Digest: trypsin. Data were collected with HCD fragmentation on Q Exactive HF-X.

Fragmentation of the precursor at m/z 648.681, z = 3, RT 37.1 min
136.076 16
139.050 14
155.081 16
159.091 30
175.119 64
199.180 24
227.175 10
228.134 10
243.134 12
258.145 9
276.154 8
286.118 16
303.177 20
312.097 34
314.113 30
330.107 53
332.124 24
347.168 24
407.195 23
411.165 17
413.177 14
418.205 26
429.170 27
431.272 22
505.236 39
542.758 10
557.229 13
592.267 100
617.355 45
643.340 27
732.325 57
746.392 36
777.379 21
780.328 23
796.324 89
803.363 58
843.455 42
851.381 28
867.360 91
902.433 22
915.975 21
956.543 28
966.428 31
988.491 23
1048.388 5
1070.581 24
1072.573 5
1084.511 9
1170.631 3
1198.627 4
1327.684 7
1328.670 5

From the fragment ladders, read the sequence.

A neutral mass of 1943.021 Da follows from the precursor at m/z 648.681 with charge 3+.

Series: y; read from: C-terminus; start: water plus a proton (19.018):
y1 175.119: +156.101 = R
y2 303.177: +128.058 = Q
y3 431.272: +128.095 = K
y4 617.355: +186.083 = W
y5 746.392: +129.037 = E
y7 988.491: +242.099 = a gap that could be N + Q
Subtract the last y ion from the whole peptide (MH+): 955.54 = a gap of unknown composition

b series, read from the N-terminus, beginning at a proton (1.007):
b2 227.175: +226.168 = maybe L/I + L/I
b 843.455: +616.280 = a gap of unknown composition
b 956.543: +113.088 = L/I
b 1070.581: +114.038 = N
b 1327.684: +257.103 = a gap that could be A + W, or E + Q

b 1070.581 plus y 746.392 differs from the neutral mass plus two protons by 128.06 = Q

Putting the steps together: [226.168][616.280]LNQEWKQR. This is not a full sequence. Leu and Ile weigh the same, so both are written L.

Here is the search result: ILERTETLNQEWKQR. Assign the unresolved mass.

IL accounts for the 226.168 gap (calc. 226.168).
ERTET accounts for the 616.280 gap (calc. 616.282).
Peptide mass: 1943.022 Da (calculated).

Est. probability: 0.99
Peak identities: 175.119 (y1) | 617.355 (y4) | 843.455 (b7) | 746.392 (y5) | 159.091 (W immonium) | 956.543 (b8) | 199.180 (a2) | 1070.581 (b9) | 988.491 (y7) | 431.272 (y3) | 915.975 (y14^2) | 303.177 (y2) | 227.175 (b2) | 1327.684 (b11)